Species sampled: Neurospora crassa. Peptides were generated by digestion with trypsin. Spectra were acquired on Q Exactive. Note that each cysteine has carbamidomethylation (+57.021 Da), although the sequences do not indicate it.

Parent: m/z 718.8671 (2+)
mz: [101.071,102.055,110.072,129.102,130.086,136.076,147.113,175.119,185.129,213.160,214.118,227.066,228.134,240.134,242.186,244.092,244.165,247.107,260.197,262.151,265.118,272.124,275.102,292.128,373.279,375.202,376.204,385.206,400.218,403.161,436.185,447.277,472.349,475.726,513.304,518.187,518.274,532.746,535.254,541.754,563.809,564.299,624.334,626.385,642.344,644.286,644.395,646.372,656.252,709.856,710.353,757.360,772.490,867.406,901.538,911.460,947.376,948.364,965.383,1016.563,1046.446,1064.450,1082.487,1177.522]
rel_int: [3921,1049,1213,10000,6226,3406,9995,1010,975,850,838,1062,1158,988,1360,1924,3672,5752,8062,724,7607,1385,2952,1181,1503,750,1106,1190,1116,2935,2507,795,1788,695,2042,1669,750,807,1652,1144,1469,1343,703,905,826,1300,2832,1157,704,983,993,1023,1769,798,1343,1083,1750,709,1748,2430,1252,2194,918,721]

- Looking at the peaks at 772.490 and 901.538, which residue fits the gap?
  Observed 129.048, residue mass 129.043, matched to glutamate (E).

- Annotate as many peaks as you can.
  147.113: y1 +K, 260.197: y2 +L, 373.279: y3 +I, 472.349: y4 +V, 644.395: y6 +GD, 772.490: y7 +K, 901.538: y8 +E, 1016.563: y9 +D, 965.383: b8, 1064.450: b9 +V, 1177.522: b10 +I, 129.102: y1-H2O, 130.086: y1-NH3, 242.186: y2-H2O, 626.385: y6-H2O, 563.809: y10-H2O++, 564.299: y10-NH3++, 275.102: b2-H2O, 403.161: b3-H2O, 518.187: b4-H2O, 947.376: b8-H2O, 948.364: b8-NH3, 1046.446: b9-H2O, 102.055: a1, 265.118: a2, 709.856: precursor-H2O++, 710.353: precursor-NH3++, 213.160: VI internal, 244.092: QD internal, 272.124: GDV internal, 292.128: YQ internal, 385.206: GDVI internal, 400.218: KGDV internal, 101.071: immonium Q, 136.076: immonium Y

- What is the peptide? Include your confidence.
  1) EYQDEKGDVILK: 99%

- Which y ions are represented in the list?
  y1, y2, y3, y4, y6, y7, y8 and y9.

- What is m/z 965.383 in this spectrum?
  Identity of m/z 965.383: b8 - the first 8 residues (EYQDEKGD), charge 1+.